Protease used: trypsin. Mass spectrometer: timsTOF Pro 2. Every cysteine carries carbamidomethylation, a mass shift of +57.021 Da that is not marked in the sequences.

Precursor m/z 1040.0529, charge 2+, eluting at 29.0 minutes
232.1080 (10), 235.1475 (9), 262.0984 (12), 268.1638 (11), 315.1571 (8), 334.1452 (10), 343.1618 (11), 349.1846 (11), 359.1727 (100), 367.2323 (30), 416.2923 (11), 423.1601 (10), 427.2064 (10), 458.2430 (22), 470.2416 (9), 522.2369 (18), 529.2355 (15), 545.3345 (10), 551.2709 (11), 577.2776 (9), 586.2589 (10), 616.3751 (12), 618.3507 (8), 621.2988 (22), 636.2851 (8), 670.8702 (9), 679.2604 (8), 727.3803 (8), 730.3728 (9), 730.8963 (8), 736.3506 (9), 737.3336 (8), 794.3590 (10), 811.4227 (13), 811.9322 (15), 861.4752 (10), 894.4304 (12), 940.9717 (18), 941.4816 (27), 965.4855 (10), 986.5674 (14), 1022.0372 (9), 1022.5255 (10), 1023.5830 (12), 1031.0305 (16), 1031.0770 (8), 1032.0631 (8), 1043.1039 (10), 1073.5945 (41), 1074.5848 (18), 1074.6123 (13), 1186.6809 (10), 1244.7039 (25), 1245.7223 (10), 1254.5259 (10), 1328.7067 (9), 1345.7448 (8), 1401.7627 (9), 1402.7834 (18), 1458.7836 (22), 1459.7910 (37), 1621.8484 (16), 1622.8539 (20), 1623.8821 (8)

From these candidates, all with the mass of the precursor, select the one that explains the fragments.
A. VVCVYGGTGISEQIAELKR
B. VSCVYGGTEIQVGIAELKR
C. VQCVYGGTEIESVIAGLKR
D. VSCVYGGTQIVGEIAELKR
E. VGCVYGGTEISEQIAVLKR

It's A: VVCVYGGTGISEQIAELKR.

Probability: 99%
Assigned peaks: 416.2923 y3 | 545.3345 y4 | 616.3751 y5 | 986.5674 y8 | 1073.5945 y9 | 1186.6809 y10 | 1401.7627 y13 | 1458.7836 y14 | 1621.8484 y15 | 811.4227 y15++ | 940.9717 y17++ | 359.1727 b3 | 458.2430 b4 | 621.2988 b5 | 1031.0305 precursor-H2O++ | 522.2369 int VCVY | 941.4816 y17++ isotope | 1459.7910 y14 isotope | 1622.8539 y15 isotope